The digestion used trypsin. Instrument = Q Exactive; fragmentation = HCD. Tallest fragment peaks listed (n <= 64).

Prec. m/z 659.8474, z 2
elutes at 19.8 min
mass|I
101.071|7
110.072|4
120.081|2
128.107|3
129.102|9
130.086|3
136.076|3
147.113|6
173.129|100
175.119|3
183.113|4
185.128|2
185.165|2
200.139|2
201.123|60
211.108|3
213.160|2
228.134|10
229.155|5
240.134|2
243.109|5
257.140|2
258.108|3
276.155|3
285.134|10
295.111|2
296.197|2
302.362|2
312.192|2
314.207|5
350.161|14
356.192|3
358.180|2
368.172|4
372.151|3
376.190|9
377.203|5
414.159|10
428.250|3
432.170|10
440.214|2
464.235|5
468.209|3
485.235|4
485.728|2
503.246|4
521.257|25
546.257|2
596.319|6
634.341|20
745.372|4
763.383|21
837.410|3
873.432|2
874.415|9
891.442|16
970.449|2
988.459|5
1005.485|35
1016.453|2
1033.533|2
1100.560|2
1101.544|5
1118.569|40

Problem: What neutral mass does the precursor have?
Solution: First m/z − 1.00728, then × 2: 1317.680 Da.

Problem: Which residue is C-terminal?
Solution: It is lysine (K).

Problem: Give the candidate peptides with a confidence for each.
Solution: TVLNQELGSTEK (prob. 0.99)

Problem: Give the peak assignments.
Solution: 173.129 [a2] | 201.123 [b2] | 1118.569 [y10] | 1005.485 [y9] | 521.257 [y5] | 763.383 [y7] | 634.341 [y6] | 891.442 [y8] | 228.134 [int. LN] | 129.102 [y1-H2O] | 874.415 [y8-NH3] | 101.071 [imm(Q)] | 147.113 [y1] | 314.207 [b3] | 464.235 [y4] | 988.459 [y9-NH3] | 1101.544 [y10-NH3] | 377.203 [y3] | 243.109 [int. NQ] | 485.235 [int. LNQE] | 745.372 [y7-H2O] | 183.113 [b2-H2O] | 503.246 [y9++] | 356.192 [int. LNQ] | 276.155 [y2] | 130.086 [y1-NH3] | 372.151 [int. NQE] | 258.108 [int. QE] | 428.250 [b4] | 185.165 [int. VL-CO] | 200.139 [int. LN-CO] | 873.432 [y8-H2O] | 1100.560 [y10-H2O] | 296.197 [b3-H2O] | 213.160 [int. VL]

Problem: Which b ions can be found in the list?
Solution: b2, b3 and b4.